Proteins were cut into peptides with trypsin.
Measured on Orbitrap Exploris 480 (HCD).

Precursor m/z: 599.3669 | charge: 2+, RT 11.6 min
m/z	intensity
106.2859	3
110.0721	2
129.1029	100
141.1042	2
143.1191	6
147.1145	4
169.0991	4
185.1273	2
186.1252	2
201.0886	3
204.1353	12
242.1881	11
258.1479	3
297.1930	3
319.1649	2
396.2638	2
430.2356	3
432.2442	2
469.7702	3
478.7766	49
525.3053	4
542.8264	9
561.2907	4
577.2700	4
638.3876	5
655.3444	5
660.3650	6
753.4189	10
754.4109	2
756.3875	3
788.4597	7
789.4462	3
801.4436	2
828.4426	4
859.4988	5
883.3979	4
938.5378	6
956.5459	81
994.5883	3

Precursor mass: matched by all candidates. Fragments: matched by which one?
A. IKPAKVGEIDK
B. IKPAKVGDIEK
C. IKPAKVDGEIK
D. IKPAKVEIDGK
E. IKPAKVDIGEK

Final answer: D, IKPAKVEIDGK.

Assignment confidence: firm
Ions assigned:
y1-H2O: 129.1029
internal PA-CO: 141.1042
y1: 147.1145
internal PA: 169.0991
y2-H2O: 186.1252
y2: 204.1353
b2: 242.1881
internal KPA: 297.1930
y3: 319.1649
internal PAKV: 396.2638
y4: 432.2442
y9-H2O²⁺: 469.7702
y9²⁺: 478.7766
internal PAKVE: 525.3053
y10²⁺: 542.8264
y5: 561.2907
internal PAKVEI: 638.3876
y6: 660.3650
y7: 788.4597
y8: 859.4988
y9-H2O: 938.5378
y9: 956.5459
b9: 994.5883